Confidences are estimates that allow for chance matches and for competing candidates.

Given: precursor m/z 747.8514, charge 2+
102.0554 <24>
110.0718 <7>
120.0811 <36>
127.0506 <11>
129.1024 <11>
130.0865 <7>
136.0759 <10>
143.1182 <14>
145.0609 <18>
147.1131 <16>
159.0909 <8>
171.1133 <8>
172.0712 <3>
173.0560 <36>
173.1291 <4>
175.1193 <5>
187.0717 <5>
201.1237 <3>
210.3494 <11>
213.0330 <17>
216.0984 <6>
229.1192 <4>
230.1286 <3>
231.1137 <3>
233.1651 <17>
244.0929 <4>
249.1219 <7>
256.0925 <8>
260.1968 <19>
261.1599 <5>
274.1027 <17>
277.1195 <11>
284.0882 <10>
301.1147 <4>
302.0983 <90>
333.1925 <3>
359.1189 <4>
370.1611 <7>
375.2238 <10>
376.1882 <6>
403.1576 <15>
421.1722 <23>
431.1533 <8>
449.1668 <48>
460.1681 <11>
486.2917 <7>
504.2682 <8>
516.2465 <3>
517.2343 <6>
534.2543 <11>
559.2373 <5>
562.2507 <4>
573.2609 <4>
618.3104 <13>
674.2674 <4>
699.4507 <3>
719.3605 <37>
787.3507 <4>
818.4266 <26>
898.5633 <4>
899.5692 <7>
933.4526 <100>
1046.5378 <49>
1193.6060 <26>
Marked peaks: 102.0554 [E immonium], 120.0811 [F immonium], 129.1024 [y1-H2O], 130.0865 [y1-NH3], 145.0609 [a2], 147.1131 [y1], 173.0560 [b2], 173.1291 [int(VT-CO)], 187.0717 [int(GE)], 201.1237 [int(VT)], 216.0984 [int(TN)], 229.1192 [int(ID)], 233.1651 [int(FI-CO)], 244.0929 [int(NE)], 249.1219 [int(EF-CO)], 260.1968 [y2], 261.1599 [int(FI)], 274.1027 [a3], 277.1195 [int(EF)], 284.0882 [b3-H2O], 302.0983 [b3], 359.1189 [int(NED)], 375.2238 [y3], 376.1882 [int(FID)], 421.1722 [a4], 431.1533 [b4-H2O], 449.1668 [b4], 460.1681 [int(TNED)], 504.2682 [y4], 534.2543 [a5], 562.2507 [b5], 618.3104 [y5], 719.3605 [y6], 818.4266 [y7], 933.4526 [y8], 1046.5378 [y9], 1193.6060 [y10]
First choice: N(deam)GEFIDVTNEDLK
Match probability: 0.98
PTMs: deamidation on N1 | Elemental formula: C64H99N15O26 | Mass error: -0.2 ppm | Explained intensity: 80% | Cleavages seen: 11 of 12 | From protein: Alkyl hydroperoxide reductase C (ahpC, P80239) | Location: 18-30 | Observed mass: 1493.688 Da

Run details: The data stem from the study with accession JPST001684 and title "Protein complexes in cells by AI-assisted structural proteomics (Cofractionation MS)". Species of origin: Bacillus subtilis subsp. subtilis str. 168. Conditions of this sample: strain: 168. For digestion, trypsin was used. These spectra were measured on Q Exactive.